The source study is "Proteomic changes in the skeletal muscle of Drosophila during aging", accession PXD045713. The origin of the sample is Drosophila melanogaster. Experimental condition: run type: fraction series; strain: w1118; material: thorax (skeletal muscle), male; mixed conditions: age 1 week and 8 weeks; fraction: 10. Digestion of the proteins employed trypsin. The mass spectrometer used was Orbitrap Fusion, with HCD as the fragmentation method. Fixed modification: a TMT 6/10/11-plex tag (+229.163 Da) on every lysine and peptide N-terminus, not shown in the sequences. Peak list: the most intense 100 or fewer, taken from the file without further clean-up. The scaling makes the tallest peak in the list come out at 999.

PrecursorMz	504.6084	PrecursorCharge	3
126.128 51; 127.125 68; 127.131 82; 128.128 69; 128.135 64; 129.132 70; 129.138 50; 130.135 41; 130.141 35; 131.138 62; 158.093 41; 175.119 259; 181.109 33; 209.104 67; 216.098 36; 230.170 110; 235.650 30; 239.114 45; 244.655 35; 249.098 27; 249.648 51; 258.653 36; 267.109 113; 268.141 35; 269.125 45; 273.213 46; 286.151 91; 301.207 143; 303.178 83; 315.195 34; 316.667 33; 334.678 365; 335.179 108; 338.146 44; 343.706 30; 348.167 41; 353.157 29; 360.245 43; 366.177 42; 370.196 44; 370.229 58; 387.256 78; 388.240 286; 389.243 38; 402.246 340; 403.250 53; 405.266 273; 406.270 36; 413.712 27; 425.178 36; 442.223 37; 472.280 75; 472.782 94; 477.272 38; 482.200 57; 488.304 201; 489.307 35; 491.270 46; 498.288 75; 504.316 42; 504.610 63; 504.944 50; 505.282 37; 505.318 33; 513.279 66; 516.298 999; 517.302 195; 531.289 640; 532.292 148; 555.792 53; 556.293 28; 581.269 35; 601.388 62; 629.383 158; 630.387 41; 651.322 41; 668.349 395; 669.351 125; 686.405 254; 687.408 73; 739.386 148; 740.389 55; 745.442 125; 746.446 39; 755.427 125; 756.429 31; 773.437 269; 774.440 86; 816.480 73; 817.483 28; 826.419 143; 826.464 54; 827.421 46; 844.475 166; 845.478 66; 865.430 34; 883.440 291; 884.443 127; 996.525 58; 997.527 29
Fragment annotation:
mz,ion
175.119,y1
303.178,y2
402.246,y3
531.289,y4
668.349,y5
334.678,y5++
739.386,y6
370.196,y6++
826.419,y7
413.712,y7++
883.440,y8
442.223,y8++
996.525,y9
301.207,b1
388.240,b2
516.298,b3
629.383,b4
686.405,b5
773.437,b6
844.475,b7
491.270,b8++
555.792,b9++
158.093,y1-NH3
286.151,y2-NH3
513.279,y4-H2O
651.322,y5-NH3
865.430,y8-H2O
370.229,b2-H2O
498.288,b3-H2O
755.427,b6-H2O
826.464,b7-H2O
273.213,a1
360.245,a2
488.304,a3
601.388,a4
745.442,a6
816.480,a7
504.610,p+++
181.109,int. AH-CO
209.104,int. AH
216.098,int. SQ
239.114,int. HE-CO
249.098,int. HE-H2O
267.109,int. HE
338.146,int. AHE
348.167,int. HEV-H2O
353.157,int. GSAH
366.177,int. HEV
425.178,int. SAHE
230.170,whole tag
126.128,tag reporter
127.125,tag reporter
127.131,tag reporter
128.128,tag reporter
128.135,tag reporter
129.132,tag reporter
129.138,tag reporter
130.135,tag reporter
130.141,tag reporter
131.138,tag reporter
335.179,y5++ iso1
389.243,b2 iso1
403.250,y3 iso1
489.307,a3 iso1
504.944,p+++ iso1
505.282,p+++ iso2
517.302,b3 iso1
532.292,y4 iso1
556.293,b9++ iso1
630.387,b4 iso1
669.351,y5 iso1
687.408,b5 iso1
740.389,y6 iso1
746.446,a6 iso1
756.429,b6-H2O iso1
774.440,b6 iso1
817.483,a7 iso1
827.421,y7 iso1
845.478,b7 iso1
884.443,y8 iso1
997.527,y9 iso1
Proposed peptide: ASQLGSAHEVQR
ID confidence: almost certain
Lower-ranked matches: none in contention
Modified residues: only the fixed ones
Formula: C60[13C]4H107N20[15N]O21
Calculated mass: 1510.8055 Da
Error: -1.4 ppm
Matched intensity: 89%
Bond coverage: 11 of 11
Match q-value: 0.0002
Observed mass: 1510.803 Da
Stretches of unproven order: none